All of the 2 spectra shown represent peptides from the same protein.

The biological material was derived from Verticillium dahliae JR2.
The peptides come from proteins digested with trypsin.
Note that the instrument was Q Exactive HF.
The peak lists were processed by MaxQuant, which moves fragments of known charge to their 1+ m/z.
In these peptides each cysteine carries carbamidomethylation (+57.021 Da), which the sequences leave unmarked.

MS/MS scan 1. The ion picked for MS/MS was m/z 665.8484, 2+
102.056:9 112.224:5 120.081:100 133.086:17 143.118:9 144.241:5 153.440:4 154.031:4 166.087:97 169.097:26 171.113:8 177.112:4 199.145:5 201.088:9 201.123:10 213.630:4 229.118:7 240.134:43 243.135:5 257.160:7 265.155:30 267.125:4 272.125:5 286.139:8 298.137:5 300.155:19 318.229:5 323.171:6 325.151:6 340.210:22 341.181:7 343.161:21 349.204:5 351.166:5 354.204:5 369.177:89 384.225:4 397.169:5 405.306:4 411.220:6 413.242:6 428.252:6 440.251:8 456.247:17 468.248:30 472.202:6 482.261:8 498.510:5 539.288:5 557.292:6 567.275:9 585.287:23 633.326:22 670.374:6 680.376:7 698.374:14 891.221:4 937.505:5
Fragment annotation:
y_1 166.09
y_2 265.16
y_6 633.33
b_3 286.14
b_4 343.16
b_5 456.25
b_6 585.29
b_7 698.37
b_10 937.51
b_4-H2O 325.15
b_6-H2O 567.28
a_5 428.25
a_6 557.29
a_7 670.37
internal-LG-CO 143.12
internal-PA 169.10
internal-LG 171.11
internal-AE 201.09
internal-DL-CO 201.12
internal-DL 229.12
internal-PAA 240.13
internal-IE 243.14
internal-AAE 272.13
internal-GIE 300.16
internal-PAAE 369.18
internal-LGIE 413.24
internal-PAAEV 468.25
immonium E 102.06
immonium F 120.08
Matches:
1. GDLGIEIPAAEVF (0.99)

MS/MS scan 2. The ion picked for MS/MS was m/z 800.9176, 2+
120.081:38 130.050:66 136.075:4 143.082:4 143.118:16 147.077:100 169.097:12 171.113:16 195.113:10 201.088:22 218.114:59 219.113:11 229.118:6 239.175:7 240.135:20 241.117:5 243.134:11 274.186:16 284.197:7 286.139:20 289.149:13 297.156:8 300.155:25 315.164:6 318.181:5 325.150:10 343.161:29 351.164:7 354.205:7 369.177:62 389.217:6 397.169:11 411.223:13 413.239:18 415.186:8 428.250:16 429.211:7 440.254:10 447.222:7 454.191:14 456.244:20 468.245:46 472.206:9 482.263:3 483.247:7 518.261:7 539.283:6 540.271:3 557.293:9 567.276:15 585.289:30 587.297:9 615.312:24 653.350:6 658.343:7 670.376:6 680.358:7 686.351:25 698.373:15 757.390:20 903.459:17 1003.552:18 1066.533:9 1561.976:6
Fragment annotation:
y_1 147.08
y_2 218.11
y_3 289.15
y_9 903.46
b_3 286.14
b_4 343.16
b_5 456.24
b_6 585.29
b_7 698.37
b_11 1066.53
y_1-NH3 130.05
y_2-NH3 201.09
y_5-NH3 518.26
b_4-H2O 325.15
b_6-H2O 567.28
b_7-H2O 680.36
a_4 315.16
a_5 428.25
a_6 557.29
a_7 670.38
internal-AA 143.08
internal-LG-CO 143.12
internal-PA 169.10
internal-LG 171.11
internal-FA 219.11
internal-DL 229.12
internal-PAA 240.14
internal-IE 243.13
internal-LGI 284.20
internal-GIE 300.16
internal-VFA 318.18
internal-PAAE 369.18
internal-VFAA 389.22
internal-EIPA 411.22
internal-LGIE 413.24
internal-AEVF 447.22
internal-PAAEV 468.25
internal-PAAEVF 615.31
immonium F 120.08
Matches:
1. GDLGIEIPAAEVFAAQ (0.99)

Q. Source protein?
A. Pyruvate kinase (BJF96_g1219, A0A2J8CF38).

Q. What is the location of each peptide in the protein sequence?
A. GDLGIEIPAAEVF (278-290), GDLGIEIPAAEVFAAQ (278-293).

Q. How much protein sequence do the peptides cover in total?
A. 16 of 527 residues, which is 3%.